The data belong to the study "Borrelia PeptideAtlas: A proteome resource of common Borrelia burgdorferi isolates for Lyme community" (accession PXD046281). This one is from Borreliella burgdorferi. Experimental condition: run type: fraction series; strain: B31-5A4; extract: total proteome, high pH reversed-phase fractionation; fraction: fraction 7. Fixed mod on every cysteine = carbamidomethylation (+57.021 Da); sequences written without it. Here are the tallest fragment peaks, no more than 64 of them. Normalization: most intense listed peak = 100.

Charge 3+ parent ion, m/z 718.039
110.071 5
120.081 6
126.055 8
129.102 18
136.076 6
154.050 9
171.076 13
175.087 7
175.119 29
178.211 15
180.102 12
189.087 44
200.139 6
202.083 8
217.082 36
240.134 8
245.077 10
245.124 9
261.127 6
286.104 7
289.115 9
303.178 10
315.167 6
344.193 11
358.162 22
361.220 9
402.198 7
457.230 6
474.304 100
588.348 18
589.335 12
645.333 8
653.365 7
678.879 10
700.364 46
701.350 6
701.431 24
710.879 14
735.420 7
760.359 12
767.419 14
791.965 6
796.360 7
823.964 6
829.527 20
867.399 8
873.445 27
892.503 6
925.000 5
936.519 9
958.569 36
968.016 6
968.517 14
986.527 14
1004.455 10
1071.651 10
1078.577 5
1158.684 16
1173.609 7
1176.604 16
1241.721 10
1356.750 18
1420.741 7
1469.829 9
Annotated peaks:
m/z 474.304: y4
m/z 189.087: a2
m/z 217.082: b2
m/z 958.569: y8
m/z 175.119: y1
m/z 701.431: y6
m/z 829.527: y7
m/z 1356.750: y12-CH4SO
m/z 588.348: y5
m/z 1158.684: y10
m/z 767.419: y13++
m/z 710.879: y12++
m/z 968.517: y17++ iso1
m/z 344.193: y3-NH3
m/z 1071.651: y9
m/z 1241.721: y11-CH4SO
m/z 678.879: y12-CH4SO++
m/z 361.220: y3
m/z 289.115: internal SSN
m/z 1469.829: y13-CH4SO
m/z 202.083: internal SN
m/z 1420.741: y12
m/z 735.420: y13-CH4SO++
m/z 653.365: y11++
m/z 402.198: internal SSNL
m/z 286.104: b3-H2O
m/z 791.965: y14-CH4SO++
m/z 968.016: y17++
m/z 315.167: internal SNL
m/z 823.964: y14++
Potential peptides:
- SESSNLLDM(ox)SIEKLNLSVR picked at isotope +1 90%
Modified residues: oxidation on M9; Chemical formula: C89H155N25O34S; Calculated mass: 2150.0889 Da; Share of listed intensity explained: 58%; Neutral mass: 2151.095 Da (M+1 peak); Stretches of unproven order: S1-E2, S3-N5, S17-V18